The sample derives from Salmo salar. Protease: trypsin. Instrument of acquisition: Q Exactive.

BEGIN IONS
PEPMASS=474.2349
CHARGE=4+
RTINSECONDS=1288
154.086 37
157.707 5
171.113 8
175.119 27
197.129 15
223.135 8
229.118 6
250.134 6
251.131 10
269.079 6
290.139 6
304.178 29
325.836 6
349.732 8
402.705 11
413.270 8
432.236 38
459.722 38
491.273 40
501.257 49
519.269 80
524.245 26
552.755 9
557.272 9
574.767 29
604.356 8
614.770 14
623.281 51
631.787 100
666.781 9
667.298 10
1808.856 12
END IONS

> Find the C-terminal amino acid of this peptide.
R, that is, arginine.

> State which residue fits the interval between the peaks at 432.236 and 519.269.
Delta = 87.033; match: serine (S) (residue mass 87.032).

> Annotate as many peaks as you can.
y1 +R (175.119), y3²⁺ +NR (223.135), y6²⁺ +TEE (402.705), y7²⁺ +N (459.722), y8²⁺ +E (524.245), y9²⁺ +T (574.767), y10²⁺ +N (631.787), b2 +RF (304.178), b3 +Q (432.236), b4 +S (519.269), y4-NH3 (557.272), y10-NH3²⁺ (623.281), b4-H2O (501.257), b4-H2O²⁺ (251.131), a4 (491.273)

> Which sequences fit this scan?
* RFQSINTENTEENRR: high

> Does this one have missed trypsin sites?
Cleavage was missed after R1 and R14, for a total of 2.

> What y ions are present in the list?
y1, y3, y6, y7, y8, y9 and y10.

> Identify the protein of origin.
Fructose-bisphosphate aldolase A (B5DGM7), residues 43 to 57 (not unique: other genes encoding it, 2).

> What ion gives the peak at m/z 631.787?
It is y10²⁺ at m/z 631.787: the last 10 residues (NTENTEENRR), charge 2+.